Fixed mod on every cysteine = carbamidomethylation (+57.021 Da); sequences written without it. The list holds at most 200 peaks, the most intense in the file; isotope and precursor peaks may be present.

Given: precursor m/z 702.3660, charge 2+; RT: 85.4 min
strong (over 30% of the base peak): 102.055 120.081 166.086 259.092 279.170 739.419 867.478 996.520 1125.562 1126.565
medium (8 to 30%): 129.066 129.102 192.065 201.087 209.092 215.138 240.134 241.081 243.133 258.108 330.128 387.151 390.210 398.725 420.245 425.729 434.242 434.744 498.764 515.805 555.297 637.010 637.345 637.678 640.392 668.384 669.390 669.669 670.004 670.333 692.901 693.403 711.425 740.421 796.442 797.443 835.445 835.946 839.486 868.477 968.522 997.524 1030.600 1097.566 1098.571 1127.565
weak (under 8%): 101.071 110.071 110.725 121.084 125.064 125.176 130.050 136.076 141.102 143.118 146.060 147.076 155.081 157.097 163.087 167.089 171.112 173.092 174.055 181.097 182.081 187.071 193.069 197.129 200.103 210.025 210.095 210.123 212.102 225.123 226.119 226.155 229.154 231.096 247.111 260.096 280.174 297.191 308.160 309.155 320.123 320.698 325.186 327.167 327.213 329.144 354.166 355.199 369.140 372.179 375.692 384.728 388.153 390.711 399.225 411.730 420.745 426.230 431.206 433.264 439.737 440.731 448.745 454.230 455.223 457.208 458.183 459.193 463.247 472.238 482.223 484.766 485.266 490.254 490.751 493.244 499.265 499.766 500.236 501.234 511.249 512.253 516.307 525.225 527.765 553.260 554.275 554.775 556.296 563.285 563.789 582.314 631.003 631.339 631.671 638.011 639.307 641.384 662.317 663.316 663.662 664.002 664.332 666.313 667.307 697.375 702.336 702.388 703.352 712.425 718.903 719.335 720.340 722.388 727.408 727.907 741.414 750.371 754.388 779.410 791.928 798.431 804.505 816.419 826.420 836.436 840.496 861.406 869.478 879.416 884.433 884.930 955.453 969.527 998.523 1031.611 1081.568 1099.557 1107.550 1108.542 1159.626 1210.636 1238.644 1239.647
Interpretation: AVRNNLAGAEELF
Confidence: near certain
Other possibilities: n/a
Chemical formula: C61H98N18O20; Calculated mass: 1402.7205 Da; Precursor error: -2.2 ppm; Bond coverage: 10 of 12; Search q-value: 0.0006; From protein: Clathrin heavy chain 1 (CLTC, Q00610); Protein positions: 352-364; Organism: Homo sapiens; Precursor neutral mass: 1402.717 Da; Order taken from the database: A1-V2
Annotation: internal AG-28 (101.071), imm E (102.055), imm F (120.081), imm F iso1 (121.084), internal AG (129.066), a2 (143.118), y1 (166.086), y1 iso1 (167.089), b2 (171.112), internal AE-28 (173.092), internal AGA (200.103), internal AE (201.087), internal EL-28 (215.138), internal EL-18 (225.123), internal EE-28 (231.096), internal EE-18 (241.081), internal EL (243.133), internal GAE (258.108), internal EE (259.092), internal EE iso1 (260.096), y2 (279.170), y2 iso1 (280.174), b3 (327.213), internal AGAE (329.144), internal AEE (330.128), internal EEL-18 (354.166), internal EEL (372.179), internal GAEE (387.151), internal GAEE iso1 (388.153), b8-17^2 (390.210), b8-17^2 iso1 (390.711), b8^2 (398.725), b8^2 iso1 (399.225), b9-17^2 (425.729), b9-17^2 iso1 (426.230), b9^2 (434.242), b9^2 iso1 (434.744), b10-17^2 (490.254), b10^2 (498.764), b10^2 iso1 (499.265), b10^2 iso2 (499.766), b11-18^2 (554.275), b11-17^2 (554.775), b5 (555.297), b5 iso1 (556.296), b11^2 (563.285), b11^2 iso1 (563.789), a6 (640.392), b6 (668.384), b6 iso1 (669.390), a7 (711.425), a7 iso1 (712.425), b7-17 (722.388), b7 (739.419), b7 iso1 (740.421), b8-17 (779.410), b8 (796.442), b8 iso1 (797.443), a9 (839.486), a9 iso1 (840.496), b9 (867.478), b9 iso1 (868.477), b9 iso2 (869.478), a10 (968.522), a10 iso1 (969.527), b10 (996.520), b10 iso1 (997.524), b10 iso2 (998.523), a11 (1097.566), a11 iso1 (1098.571), b11-18 (1107.550), b11-17 (1108.542), b11 (1125.562), b11 iso1 (1126.565), b11 iso2 (1127.565), b12 (1238.644), b12 iso1 (1239.647)

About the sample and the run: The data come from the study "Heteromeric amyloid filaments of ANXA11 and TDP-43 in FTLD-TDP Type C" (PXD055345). organism=Homo sapiens. Conditions of this sample: material: prefrontal cortex, sarkosyl-insoluble filament extract; clinical group: FTLD-TDP type C; extract: sarkosyl-insoluble, chymotrypsin digest; fraction: 2. enzyme=chymotrypsin. Peptides were fragmented with HCD and the spectra were recorded on Q Exactive Plus.